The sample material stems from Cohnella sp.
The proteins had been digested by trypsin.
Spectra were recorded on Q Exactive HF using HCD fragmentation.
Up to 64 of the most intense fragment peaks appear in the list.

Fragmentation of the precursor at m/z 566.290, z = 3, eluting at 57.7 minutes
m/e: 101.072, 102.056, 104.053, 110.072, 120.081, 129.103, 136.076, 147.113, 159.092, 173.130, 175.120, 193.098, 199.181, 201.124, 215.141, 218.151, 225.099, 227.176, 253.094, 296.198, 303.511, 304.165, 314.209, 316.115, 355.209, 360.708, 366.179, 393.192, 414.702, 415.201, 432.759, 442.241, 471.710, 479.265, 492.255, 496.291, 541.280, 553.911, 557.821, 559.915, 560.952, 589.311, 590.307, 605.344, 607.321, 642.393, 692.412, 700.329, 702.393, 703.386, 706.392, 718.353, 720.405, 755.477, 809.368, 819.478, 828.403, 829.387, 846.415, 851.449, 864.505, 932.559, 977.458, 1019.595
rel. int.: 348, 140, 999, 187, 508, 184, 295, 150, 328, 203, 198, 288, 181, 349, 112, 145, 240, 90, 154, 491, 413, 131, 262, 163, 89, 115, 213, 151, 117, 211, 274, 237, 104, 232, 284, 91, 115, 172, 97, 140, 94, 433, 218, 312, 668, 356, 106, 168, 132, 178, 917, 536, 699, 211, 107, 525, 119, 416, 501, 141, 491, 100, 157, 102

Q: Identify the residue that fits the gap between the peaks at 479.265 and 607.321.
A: A difference of 128.056 is observed; it matches glutamine (Q), residue mass 128.059.

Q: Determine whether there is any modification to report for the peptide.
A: No.

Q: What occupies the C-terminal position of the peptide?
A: Lysine, written K.

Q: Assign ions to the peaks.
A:
y1: 147.11
y2: 218.15
y3: 355.21
y4: 442.24
y5: 589.31
y6: 718.35
y7: 846.42
y8: 977.46
b2: 253.09
b3: 366.18
b4: 479.27
b5: 607.32
b5++: 304.17
b6: 720.41
b6++: 360.71
b7: 851.45
y1-H2O: 129.10
y2-NH3: 201.12
y7-H2O: 828.40
y7-NH3: 829.39
y7-H2O++: 414.70
y7-NH3++: 415.20
b6-H2O: 702.39
b6-NH3: 703.39
a2: 225.10
a6: 692.41
internal-LL-CO: 199.18
internal-LL: 227.18
immonium Q: 101.07
immonium E: 102.06
immonium M: 104.05
immonium H: 110.07
immonium F: 120.08

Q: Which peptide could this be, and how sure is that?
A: DHLLQLMQEFSHAK - very high, 99%

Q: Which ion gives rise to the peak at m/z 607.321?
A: The m/z 607.321 peak is b5, meaning the first 5 residues (DHLLQ), charge 1+.

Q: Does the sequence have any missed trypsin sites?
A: Missed cleavages: none.

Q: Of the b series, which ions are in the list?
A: b2, b3, b4, b5, b6 and b7.